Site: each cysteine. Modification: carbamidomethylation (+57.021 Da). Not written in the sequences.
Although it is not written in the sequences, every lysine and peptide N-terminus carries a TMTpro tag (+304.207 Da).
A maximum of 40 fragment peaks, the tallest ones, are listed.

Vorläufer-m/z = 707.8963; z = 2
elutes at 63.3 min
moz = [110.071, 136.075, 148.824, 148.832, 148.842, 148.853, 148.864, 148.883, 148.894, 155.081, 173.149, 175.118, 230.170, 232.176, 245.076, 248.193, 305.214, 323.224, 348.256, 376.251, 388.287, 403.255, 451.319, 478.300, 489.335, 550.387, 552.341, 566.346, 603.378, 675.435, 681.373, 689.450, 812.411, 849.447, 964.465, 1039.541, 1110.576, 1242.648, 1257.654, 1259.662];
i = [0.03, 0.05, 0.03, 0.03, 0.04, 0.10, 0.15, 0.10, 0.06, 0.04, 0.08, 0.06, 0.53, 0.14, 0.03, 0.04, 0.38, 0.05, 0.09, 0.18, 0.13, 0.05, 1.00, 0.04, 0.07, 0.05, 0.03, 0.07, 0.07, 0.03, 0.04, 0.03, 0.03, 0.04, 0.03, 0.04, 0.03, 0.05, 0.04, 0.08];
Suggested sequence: ALNMDDK (confident)
PTMs: only the fixed ones; Calculated monoisotopic mass: 1413.7783 Da; Mass error: -0.2 ppm; Explained intensity: 49%; Bonds covered: 6 of 6; Observed mass: 1413.778 Da; Stretches of unproven order: none
Annotation: 305.21 cleaved tag | 348.26 a1 | 376.25 b1 | 451.32 y1 | 489.34 b2 | 566.35 y2 | 603.38 b3 | 681.37 y3 | 812.41 y4 | 849.45 b5 | 964.47 b6 | 1039.54 y6

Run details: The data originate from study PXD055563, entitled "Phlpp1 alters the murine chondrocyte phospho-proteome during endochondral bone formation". Sample origin: Mus musculus. Cleavage enzyme: trypsin. What were the spectra measured on? Orbitrap Fusion Lumos.